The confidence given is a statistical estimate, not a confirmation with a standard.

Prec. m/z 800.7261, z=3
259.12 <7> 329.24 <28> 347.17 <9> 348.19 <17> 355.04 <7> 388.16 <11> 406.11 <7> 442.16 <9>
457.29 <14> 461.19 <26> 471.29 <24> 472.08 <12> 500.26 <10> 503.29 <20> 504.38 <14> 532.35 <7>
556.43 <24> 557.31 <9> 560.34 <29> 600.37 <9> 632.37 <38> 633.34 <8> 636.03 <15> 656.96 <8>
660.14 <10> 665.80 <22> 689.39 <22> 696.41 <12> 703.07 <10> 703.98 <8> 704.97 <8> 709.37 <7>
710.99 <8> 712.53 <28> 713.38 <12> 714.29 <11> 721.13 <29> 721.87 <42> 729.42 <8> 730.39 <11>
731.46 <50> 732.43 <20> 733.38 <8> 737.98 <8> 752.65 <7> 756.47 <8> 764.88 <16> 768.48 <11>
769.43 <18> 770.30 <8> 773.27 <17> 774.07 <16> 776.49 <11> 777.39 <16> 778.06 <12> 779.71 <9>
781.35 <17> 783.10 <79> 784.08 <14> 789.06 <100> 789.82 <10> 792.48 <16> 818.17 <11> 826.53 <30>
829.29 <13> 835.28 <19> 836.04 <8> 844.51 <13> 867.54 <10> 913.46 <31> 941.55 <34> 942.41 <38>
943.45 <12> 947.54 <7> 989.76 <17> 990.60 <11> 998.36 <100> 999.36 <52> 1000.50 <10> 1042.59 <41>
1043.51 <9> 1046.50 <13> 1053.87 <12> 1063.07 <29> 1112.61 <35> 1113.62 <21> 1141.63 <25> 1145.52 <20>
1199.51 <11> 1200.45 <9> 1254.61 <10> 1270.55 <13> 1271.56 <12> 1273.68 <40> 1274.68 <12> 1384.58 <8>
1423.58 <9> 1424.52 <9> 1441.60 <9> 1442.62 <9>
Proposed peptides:
#1 EM[Oxidation]EPNDDIKEANGPIVEGVTVK [very strong, 99%]
PTMs: oxidation on M2
Precursor error: +1.6 ppm
Share of listed intensity explained: 34%
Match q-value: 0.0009
Protein match: Collagenase ColG (colG, Q9X721)
Residues: 890-911
Ion assignments: 259.12 [b2-H2O+]; 329.24 [y3-H2O+]; 347.17 [y3+]; 406.11 [b3+]; 471.29 [y9++]; 503.29 [y5+]; 632.37 [y6+]; 633.34 [y6+ M+1]; 656.96 [y13++]; 721.13 [y14++]; 730.39 [b13++]; 731.46 [y7+]; 732.43 [y7+ M+1]; 777.39 [y15++]; 829.29 [b7-H2O+]; 835.28 [b15++ or y16++]; 844.51 [y8+]; 941.55 [y9+]; 942.41 [b8-H2O+]; 943.45 [b8-H2O+ M+1]; 998.36 [y19++]; 1112.61 [y11+]; 1113.62 [y11+ M+1]; 1199.51 [b10-H2O+]; 1270.55 [b11-H2O+]; 1271.56 [b11-H2O+ M+1]; 1384.58 [b12-H2O+]; 1441.60 [b13-H2O+]; 1442.62 [b13-H2O+ M+1]

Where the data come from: Experimental condition: organism: Homo sapiens; material: carotid artery tissue extracellular vesicles. Digestion was done with trypsin. The spectra come from Orbitrap Fusion Lumos, and fragmentation was by CID. Fragment masses are of low resolution, good to about 0.5 m/z.